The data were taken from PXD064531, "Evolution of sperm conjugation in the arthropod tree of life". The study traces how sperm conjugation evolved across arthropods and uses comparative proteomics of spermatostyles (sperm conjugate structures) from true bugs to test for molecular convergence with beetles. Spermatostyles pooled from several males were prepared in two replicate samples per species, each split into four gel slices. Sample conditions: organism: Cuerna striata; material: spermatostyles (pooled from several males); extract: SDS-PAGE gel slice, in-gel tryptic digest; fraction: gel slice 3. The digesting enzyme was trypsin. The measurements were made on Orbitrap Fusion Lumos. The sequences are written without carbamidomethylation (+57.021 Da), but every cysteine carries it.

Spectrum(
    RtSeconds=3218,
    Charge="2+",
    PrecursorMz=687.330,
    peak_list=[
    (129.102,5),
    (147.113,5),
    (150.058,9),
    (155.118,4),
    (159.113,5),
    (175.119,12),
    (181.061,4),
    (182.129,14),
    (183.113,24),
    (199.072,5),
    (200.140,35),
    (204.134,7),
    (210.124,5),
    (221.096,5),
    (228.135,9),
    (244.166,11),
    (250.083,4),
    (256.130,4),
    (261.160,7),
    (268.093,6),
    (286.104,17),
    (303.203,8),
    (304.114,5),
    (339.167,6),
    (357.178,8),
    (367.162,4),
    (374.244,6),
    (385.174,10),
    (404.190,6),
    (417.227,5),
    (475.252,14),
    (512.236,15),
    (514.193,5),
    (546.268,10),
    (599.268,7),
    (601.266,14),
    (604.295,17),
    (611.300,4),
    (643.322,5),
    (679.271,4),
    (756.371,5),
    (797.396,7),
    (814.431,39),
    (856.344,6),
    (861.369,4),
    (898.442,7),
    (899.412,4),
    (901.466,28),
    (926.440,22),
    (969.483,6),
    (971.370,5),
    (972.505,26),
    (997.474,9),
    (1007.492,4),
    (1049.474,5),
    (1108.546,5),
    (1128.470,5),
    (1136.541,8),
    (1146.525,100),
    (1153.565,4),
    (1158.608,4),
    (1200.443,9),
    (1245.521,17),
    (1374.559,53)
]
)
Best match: QVPYREPPGEAM
Match probability: 0.75
Measured neutral mass: 1372.645 Da
Annotation: 150.058 -> y1, 221.096 -> y2, 601.266 -> y6, 1049.474 -> y9, 1146.525 -> y10, 228.135 -> b2, 1153.565 -> b10, 210.124 -> b2-H2O, 756.371 -> b6-NH3, 475.252 -> b8-H2O^2+, 1007.492 -> b9-NH3, 1136.541 -> b10-NH3, 604.295 -> b11-NH3^2+, 200.140 -> a2, 417.227 -> int PYR, 546.268 -> int PYRE, 643.322 -> int PYREP